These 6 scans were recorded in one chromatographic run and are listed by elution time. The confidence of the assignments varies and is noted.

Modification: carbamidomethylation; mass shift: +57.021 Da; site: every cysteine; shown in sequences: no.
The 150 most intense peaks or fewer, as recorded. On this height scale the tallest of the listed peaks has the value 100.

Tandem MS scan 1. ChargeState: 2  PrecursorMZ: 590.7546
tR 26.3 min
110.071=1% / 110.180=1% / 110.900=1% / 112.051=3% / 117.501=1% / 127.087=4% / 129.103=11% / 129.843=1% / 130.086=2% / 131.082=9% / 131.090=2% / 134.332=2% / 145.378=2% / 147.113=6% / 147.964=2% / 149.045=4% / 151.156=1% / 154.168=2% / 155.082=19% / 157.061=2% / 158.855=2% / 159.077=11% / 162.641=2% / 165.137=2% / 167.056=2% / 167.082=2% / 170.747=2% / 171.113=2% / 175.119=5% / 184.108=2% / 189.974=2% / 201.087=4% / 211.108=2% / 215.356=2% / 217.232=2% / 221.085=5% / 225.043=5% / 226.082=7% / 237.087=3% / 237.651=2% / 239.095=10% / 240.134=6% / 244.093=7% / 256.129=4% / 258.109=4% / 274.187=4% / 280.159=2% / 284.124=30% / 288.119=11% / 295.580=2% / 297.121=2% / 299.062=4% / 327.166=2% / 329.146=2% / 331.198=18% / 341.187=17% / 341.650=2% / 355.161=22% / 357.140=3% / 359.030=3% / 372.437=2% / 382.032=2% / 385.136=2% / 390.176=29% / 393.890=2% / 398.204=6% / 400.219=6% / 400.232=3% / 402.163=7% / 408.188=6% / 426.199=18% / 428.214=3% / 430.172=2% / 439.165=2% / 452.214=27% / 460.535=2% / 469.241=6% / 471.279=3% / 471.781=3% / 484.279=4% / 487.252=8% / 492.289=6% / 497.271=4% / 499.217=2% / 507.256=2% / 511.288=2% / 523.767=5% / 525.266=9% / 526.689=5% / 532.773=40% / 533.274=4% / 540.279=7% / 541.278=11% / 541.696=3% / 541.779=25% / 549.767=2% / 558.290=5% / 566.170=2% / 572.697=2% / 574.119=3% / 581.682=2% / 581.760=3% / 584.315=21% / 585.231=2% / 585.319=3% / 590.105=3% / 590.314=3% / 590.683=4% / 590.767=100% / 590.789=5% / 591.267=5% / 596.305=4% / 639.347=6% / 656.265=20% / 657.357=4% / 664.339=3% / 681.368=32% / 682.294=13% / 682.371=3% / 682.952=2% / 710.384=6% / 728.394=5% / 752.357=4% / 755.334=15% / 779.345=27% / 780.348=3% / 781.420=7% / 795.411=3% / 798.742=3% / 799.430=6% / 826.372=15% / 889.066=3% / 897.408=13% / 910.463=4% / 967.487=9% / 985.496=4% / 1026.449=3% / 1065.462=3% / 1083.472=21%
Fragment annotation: 175.12: y1; 274.19: y2; 682.29: y6; 341.65: y6^2; 779.35: y7; 390.18: y7^2; 159.08: b2; 288.12: b3; 402.16: b4; 499.22: b5; 400.23: y4-98; 584.32: y6-98; 681.37: y7-98; 341.19: y7-98^2; 795.41: y8-98; 385.14: b4-17; 131.08: a2; 585.32: y6-98 13C; 682.37: y7-98 13C; 780.35: y7 13C
Peptide: SAENPPSGS(ph)VR, fair, 80%; else SAENPPS(ph)GSVR, speculative, 20%
The peaks do not settle the modification site.
Protein's organism: Mus musculus

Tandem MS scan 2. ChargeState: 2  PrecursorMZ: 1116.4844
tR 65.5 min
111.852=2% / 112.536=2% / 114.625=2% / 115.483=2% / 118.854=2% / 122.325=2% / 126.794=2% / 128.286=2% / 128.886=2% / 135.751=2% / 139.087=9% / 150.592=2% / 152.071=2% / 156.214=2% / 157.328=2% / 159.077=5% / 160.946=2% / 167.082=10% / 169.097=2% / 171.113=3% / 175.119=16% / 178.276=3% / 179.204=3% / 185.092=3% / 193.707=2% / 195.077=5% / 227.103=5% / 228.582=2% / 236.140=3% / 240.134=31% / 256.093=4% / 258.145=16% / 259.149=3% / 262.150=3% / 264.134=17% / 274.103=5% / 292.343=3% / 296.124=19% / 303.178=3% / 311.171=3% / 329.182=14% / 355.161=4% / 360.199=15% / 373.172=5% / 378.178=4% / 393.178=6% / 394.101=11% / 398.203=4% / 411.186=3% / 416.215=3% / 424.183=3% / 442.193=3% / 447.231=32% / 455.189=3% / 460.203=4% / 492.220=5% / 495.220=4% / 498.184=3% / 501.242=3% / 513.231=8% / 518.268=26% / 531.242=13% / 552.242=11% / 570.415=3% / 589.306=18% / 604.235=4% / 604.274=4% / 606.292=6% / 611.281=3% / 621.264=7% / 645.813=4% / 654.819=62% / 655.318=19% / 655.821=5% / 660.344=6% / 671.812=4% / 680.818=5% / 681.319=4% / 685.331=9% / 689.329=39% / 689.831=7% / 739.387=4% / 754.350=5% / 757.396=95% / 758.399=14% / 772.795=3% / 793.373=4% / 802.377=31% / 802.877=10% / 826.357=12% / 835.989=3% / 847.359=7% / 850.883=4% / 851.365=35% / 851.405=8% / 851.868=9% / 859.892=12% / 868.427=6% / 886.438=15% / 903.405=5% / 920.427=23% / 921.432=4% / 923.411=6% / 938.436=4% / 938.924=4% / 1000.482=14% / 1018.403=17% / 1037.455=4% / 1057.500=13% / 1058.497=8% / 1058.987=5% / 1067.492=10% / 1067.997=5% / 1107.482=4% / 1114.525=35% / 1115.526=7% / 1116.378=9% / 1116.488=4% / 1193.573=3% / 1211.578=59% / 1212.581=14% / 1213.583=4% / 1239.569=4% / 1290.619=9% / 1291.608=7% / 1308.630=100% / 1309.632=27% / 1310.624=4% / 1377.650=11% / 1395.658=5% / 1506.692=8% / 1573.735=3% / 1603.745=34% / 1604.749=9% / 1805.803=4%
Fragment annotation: 175.12: y1; 303.18: y2; 360.20: y3; 447.23: y4; 518.27: y5; 589.31: y6; 660.34: y7; 757.40: y8; 886.44: y9; 1000.48: y10; 1057.50: y11; 1114.53: y12; 1211.58: y13; 606.29: y13^2; 1308.63: y14; 654.82: y14^2; 851.37: y17^2; 1037.46: y21^2; 159.08: b2; 258.15: b3; 329.18: b4; 416.22: b5; 531.24: b6; 501.24: y5-17; 739.39: y8-18; 868.43: y9-18; 1193.57: y13-18; 1290.62: y14-18; 645.81: y14-18^2; 1377.65: y15-98; 689.33: y15-98^2; 1506.69: y16-98; 1603.75: y17-98; 802.38: y17-98^2; 859.89: y18-98^2; 1805.80: y19-98; 903.41: y19-98^2; 938.92: y20-98^2; 240.13: b3-18; 311.17: b4-18; 398.20: b5-18; 513.23: b6-18; 826.36: b9-98; 923.41: b10-98; 1067.49: parent-98^2; 1107.48: parent-18^2; 1116.49: parent^2; 169.10: int PA; 171.11: int VA; 227.10: int PE; 256.09: int ASD-18; 274.10: int ASD; 373.17: int VASD; 394.10: int PES(ph); 455.19: int PGGNE; 552.24: int PPGGNE; 259.15: b3 13C; 655.32: y14^2 13C; 655.82: y14^2 13C2; 689.83: y15-98^2 13C; 758.40: y8 13C; 802.88: y17-98^2 13C; 851.87: y17^2 13C; 1058.50: y11 13C; 1068.00: parent-98^2 13C; 1115.53: y12 13C; 1212.58: y13 13C; 1213.58: y13 13C2; 1309.63: y14 13C; 1604.75: y17-98 13C
Peptide: ASVASDPES(ph)PPGGNEPAAASGQR, firm, 99%
Formula: C87H139N28O39P | Protein's organism: Mus musculus

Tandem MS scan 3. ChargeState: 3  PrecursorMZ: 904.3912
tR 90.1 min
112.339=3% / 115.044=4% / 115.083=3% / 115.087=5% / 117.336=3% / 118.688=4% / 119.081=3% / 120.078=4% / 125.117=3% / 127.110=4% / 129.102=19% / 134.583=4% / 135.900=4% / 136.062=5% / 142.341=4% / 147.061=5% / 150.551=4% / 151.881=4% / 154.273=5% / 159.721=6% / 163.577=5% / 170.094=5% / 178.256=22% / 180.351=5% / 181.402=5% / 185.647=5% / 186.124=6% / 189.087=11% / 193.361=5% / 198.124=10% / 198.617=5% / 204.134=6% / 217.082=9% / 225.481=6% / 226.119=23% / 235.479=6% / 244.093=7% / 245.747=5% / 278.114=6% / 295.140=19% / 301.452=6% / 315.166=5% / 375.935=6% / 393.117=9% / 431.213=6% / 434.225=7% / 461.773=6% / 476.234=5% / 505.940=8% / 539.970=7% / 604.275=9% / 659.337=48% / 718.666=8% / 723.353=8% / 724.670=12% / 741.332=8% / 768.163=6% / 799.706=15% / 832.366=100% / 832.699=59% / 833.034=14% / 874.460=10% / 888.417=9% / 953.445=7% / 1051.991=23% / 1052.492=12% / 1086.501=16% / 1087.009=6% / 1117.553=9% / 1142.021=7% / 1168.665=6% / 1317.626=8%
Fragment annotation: 204.13: y2; 434.23: y4; 659.34: y6; 874.46: y8; 1117.55: y10; 1317.63: y12; 888.42: y16^2; 1051.99: y19^2; 832.37: y22^3; 217.08: b2; 129.10: y1-18; 186.12: y2-18; 315.17: y3-18; 1086.50: y20-98^2; 189.09: a2; 393.12: int PQS(ph); 832.70: y22^3 13C; 833.03: y22^3 13C2; 1052.49: y19^2 13C; 1087.01: y20-98^2 13C
Peptide: SEPQS(ph)PTEELSEAENESKPQTEGK, good, 90%
Formula: C107H172N29O51P | Protein's organism: Mus musculus

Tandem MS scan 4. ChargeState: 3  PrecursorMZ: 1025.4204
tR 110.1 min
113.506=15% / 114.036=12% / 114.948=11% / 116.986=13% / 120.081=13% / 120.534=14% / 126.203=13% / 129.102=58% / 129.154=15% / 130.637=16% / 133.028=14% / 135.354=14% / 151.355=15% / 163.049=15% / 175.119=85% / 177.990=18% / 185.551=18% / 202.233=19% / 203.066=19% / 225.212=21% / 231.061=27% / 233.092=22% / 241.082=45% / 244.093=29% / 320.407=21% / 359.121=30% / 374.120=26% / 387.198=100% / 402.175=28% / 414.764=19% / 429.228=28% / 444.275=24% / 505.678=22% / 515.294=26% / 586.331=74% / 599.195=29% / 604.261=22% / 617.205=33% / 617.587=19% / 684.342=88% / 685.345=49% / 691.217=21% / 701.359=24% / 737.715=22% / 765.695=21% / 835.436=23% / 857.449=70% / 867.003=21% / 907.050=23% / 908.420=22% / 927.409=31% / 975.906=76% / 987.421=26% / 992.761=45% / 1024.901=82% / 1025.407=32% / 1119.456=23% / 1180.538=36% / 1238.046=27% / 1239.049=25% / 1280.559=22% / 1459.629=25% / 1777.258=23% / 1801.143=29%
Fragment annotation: 175.12: y1; 387.20: y3; 515.29: y4; 586.33: y5; 701.36: y6; 857.45: y8; 429.23: y8^2; 374.12: b3; 617.21: b5; 1459.63: y14-98; 908.42: y17-98^2; 1180.54: y22-98^2; 1238.05: y23-98^2; 241.08: b2-18; 599.20: b5-18; 992.76: parent-98^3; 203.07: int DS; 231.06: int DD; 244.09: int DQ; 359.12: int DDQ
Peptide: (ac)-TDDQDCAAELEKVDSSS(ph)EDGVDAKPDR, speculative, 35%; else (ac)-TDDQDCAAELEKVDS(ph)SSEDGVDAKPDR, speculative, 25%; else (ac)-TDDQDCAAELEKVDSS(ph)SEDGVDAKPDR, speculative, 25%
The peaks do not settle the modification site.
Protein's organism: Mus musculus

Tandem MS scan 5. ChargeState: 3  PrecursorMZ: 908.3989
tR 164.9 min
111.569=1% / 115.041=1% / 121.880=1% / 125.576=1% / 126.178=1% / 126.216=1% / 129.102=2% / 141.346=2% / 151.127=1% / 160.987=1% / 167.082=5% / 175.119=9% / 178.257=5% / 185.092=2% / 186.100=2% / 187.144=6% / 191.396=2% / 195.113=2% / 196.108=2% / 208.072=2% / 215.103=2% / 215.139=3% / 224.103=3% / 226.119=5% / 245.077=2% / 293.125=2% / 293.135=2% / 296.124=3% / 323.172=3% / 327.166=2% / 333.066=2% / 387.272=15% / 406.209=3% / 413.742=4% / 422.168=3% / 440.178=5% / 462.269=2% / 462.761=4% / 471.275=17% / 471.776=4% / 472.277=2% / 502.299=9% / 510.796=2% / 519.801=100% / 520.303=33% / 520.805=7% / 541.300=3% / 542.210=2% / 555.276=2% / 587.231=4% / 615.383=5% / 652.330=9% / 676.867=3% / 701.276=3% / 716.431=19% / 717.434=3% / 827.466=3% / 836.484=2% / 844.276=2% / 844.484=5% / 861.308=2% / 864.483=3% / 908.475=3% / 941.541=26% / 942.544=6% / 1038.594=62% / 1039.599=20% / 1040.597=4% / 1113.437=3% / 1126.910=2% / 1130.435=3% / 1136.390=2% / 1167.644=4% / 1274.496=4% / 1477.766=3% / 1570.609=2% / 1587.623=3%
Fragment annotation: 175.12: y1; 387.27: y3; 502.30: y4; 615.38: y5; 716.43: y6; 844.48: y7; 941.54: y8; 471.28: y8^2; 1038.59: y9; 519.80: y9^2; 1167.64: y10; 215.10: b2; 587.23: b5; 701.28: b6; 861.31: b7; 827.47: y7-17; 413.74: y7-18^2; 462.27: y8-18^2; 462.76: y8-17^2; 510.80: y9-18^2; 1477.77: y14-98; 440.18: b4-18; 844.28: b7-17; 1130.44: b10-18; 1274.50: b12-98; 1587.62: b15-98; 167.08: int PS-18; 185.09: int PS; 187.14: int TL-28; 195.11: int PP; 215.14: int TL; 226.12: int PQ; 245.08: int DE; 323.17: int PPQ; 327.17: int PQT; 555.28: int PQTLD; 652.33: int PPQTLD; 471.78: y8^2 13C; 472.28: y8^2 13C2; 520.30: y9^2 13C; 520.81: y9^2 13C2; 717.43: y6 13C; 942.54: y8 13C; 1039.60: y9 13C; 1040.60: y9 13C2
Peptide: VDENENCSSLGS(ph)PSEPPQTLDLVR, fair, 75%; else VDENENCSSLGSPS(ph)EPPQTLDLVR, speculative, 10%; else VDENENCSS(ph)LGSPSEPPQTLDLVR, speculative, 5%; else VDENENCS(ph)SLGSPSEPPQTLDLVR, speculative, 5%
The peaks do not settle the modification site.
Protein's organism: Mus musculus

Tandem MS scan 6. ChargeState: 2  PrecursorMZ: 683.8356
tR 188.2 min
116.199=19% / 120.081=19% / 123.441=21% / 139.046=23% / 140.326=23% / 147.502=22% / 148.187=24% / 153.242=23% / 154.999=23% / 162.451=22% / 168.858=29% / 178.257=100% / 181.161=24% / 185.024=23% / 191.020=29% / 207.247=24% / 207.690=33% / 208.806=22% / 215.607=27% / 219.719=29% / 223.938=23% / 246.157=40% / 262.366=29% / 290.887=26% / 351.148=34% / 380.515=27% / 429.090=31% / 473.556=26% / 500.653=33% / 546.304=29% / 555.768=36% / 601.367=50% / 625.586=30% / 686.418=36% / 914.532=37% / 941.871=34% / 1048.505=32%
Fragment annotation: 246.16: y2; 601.37: y5; 914.53: y8
Peptide: GDS(ph)LDVVLLEAR, good, 90%
Formula: C55H96N15O23P | Protein's organism: Mus musculus

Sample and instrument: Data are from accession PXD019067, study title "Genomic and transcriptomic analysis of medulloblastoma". Material from Mus musculus was analysed. Digested with trypsin. Analysis was carried out on LTQ Orbitrap Elite.